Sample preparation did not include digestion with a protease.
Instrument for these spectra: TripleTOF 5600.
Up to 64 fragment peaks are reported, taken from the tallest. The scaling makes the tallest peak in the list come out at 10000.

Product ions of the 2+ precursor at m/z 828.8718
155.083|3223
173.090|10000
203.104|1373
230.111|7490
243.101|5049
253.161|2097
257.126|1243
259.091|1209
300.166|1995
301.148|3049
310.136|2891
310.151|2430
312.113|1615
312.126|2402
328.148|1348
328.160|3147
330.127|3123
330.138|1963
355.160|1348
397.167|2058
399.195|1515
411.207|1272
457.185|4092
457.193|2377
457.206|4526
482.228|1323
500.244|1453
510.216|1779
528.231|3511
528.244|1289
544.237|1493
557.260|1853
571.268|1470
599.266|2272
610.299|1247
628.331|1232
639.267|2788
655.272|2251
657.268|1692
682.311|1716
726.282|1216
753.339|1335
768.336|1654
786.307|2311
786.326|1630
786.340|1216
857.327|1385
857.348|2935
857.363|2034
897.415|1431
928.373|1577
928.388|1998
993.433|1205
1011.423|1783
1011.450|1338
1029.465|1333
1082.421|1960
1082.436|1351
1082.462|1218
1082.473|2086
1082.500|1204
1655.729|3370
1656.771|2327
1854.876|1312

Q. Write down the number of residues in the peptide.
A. Number of residues: 19.

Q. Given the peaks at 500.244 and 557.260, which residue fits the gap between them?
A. The difference is 57.016, which corresponds to glycine (G), residue mass 57.021.

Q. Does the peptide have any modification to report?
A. Yes, modified as follows: acetylation on the N-terminus.

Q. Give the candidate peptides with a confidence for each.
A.
1. (ac)-AESPTEEAATAGAGAAGPG: near certain, 99%

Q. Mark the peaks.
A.
y2+ +PG	173.09
y3+ +G	230.11
y4+ +A	301.15
y7+ +AGA	500.24
y8+ +G	557.26
b2+ +(ac)-AE	243.10
b3+ +S	330.13
b5+ +PT	528.23
b6+ +E	657.27
b7+ +E	786.31
b8+ +A	857.35
b9+ +A	928.39
b3-H2O+	312.11
b5-H2O+	510.22
b6-H2O+	639.27
b10-H2O+	1011.42
b11-H2O+	1082.46
internal PTE-H2O	310.14
internal PTE	328.15
internal PTEE	457.19
internal PTEEAA	599.27

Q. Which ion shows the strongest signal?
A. The peak at m/z 173.090 is the ion y2+, which here means the last 2 residues (PG), charge 1+.

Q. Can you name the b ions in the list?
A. b2, b3, b5, b6, b7, b8 and b9.